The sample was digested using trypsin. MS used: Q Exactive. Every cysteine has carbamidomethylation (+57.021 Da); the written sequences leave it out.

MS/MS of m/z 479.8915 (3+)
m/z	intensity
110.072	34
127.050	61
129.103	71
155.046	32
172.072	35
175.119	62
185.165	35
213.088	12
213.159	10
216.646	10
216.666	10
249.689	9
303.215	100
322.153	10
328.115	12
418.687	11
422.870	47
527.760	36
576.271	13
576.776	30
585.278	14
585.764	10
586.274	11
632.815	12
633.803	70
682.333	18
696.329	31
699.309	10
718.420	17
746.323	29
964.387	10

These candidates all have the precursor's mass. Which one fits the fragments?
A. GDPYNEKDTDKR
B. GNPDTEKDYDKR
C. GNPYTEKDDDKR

The answer is B. Ion types: b and y; matched: 2 for A, 7 for B and 5 for C.

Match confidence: high
Identified fragments: 303.215 y_2+, 633.803 y_10++, 175.119 y_1+, 422.870 y_10+++, 527.760 y_8++, 172.072 b_2+, 155.046 b_2-NH3+, 696.329 y_5+, 585.278 y_9++, 576.271 y_9-H2O++, 213.088 internal PD